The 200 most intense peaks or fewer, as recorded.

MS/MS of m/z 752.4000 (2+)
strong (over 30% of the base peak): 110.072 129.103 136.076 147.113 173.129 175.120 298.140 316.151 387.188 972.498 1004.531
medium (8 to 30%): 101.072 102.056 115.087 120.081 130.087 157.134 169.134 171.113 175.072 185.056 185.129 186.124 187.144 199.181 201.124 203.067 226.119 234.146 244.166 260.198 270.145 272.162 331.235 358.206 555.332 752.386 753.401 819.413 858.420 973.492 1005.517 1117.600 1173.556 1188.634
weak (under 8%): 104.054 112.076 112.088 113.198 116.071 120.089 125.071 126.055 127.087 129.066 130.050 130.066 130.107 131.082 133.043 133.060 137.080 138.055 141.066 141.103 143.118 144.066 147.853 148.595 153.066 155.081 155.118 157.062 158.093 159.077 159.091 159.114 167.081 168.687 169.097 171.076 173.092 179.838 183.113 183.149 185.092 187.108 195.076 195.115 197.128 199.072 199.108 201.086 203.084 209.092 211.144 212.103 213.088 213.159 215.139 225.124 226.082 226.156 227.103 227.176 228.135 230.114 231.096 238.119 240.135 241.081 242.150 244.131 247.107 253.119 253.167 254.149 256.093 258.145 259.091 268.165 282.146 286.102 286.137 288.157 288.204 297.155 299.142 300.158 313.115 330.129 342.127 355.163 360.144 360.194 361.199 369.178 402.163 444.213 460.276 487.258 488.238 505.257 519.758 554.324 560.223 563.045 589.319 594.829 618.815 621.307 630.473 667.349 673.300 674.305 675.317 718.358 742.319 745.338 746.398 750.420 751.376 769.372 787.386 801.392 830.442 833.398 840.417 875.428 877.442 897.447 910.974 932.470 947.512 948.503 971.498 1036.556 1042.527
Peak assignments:
102.06,imm E
129.10,y1-H2O
130.09,y1-NH3
147.11,y1
175.07,a2
185.06,b2-H2O
203.07,b2
242.15,internal-ALG
254.15,internal-SLA-H2O
260.20,y2
272.16,internal-SLA
288.16,a3
298.14,b3-H2O
299.14,b3-H2O iso1
316.15,b3
330.13,internal-EEA
331.24,y3
369.18,b4-H2O
387.19,b4
460.28,y4
488.24,internal-KTEE
589.32,y5
594.83,y11++
718.36,y6
801.39,y7-H2O
819.41,y7
947.51,y8
1004.53,y9
1117.60,y10
1173.56,b11
1188.63,y11
Call: DSLALGKTEEEALK
ID confidence: 99%
PTMs: none
Calculated monoisotopic mass: 1502.7828 Da
Precursor mass error: +1.8 ppm
Backbone bonds with an ion: 12 of 13
Protein: Phosphatidylinositol 4,5-bisphosphate 3-kinase catalytic subunit delta isoform (PIK3CD, O00329)
Protein's organism: Homo sapiens
Order not shown by the fragments: D1-S2

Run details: Taxon: Homo sapiens. Sample conditions: material: peripheral blood mononuclear cells; treatment: untreated control; extract: cytoplasmic proteins; method: LC-MS/MS, Q Exactive. The digest was prepared with trypsin. Fragmentation method: HCD.